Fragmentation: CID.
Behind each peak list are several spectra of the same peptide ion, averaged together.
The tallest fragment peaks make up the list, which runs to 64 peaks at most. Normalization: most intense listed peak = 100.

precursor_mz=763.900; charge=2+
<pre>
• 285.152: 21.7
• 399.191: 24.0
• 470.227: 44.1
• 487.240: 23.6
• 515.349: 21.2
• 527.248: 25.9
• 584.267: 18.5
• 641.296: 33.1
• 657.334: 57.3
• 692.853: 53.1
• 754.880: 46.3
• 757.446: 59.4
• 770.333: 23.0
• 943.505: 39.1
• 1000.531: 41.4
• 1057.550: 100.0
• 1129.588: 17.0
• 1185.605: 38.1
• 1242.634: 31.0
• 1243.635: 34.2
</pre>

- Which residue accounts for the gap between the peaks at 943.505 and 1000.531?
  The match is glycine (G): gap 57.026, residue mass 57.021.

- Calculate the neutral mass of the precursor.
  In daltons, 1525.785, from (m/z − 1.00728) × 2.

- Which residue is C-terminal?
  Lysine (K).

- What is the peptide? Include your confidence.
  AAAAGGAGGGEGGGAGLVVK (confidence 99%)

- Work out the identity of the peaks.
  285.152 is b4, 399.191 is b6, 470.227 is b7, 515.349 is y5, 527.248 is b8, 584.267 is b9, 641.296 is b10, 657.334 is y17++, 692.853 is y18++, 754.880 is precursor-H2O++, 757.446 is y9, 770.333 is b11, 943.505 is y11, 1000.531 is y12, 1057.550 is y13, 1185.605 is y15, 1242.634 is y16, 1243.635 is y16 isotope

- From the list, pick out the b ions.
  b4, b6, b7, b8, b9, b10 and b11.

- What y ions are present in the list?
  y5, y9, y11, y12, y13, y15, y16, y17 and y18.

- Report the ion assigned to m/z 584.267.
  You are looking at b9 at m/z 584.267, which corresponds to the first 9 residues (AAAAGGAGG), charge 1+.

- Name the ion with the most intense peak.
  m/z 1057.550 is identified as y13, representing the last 13 residues (GGGEGGGAGLVVK), charge 1+.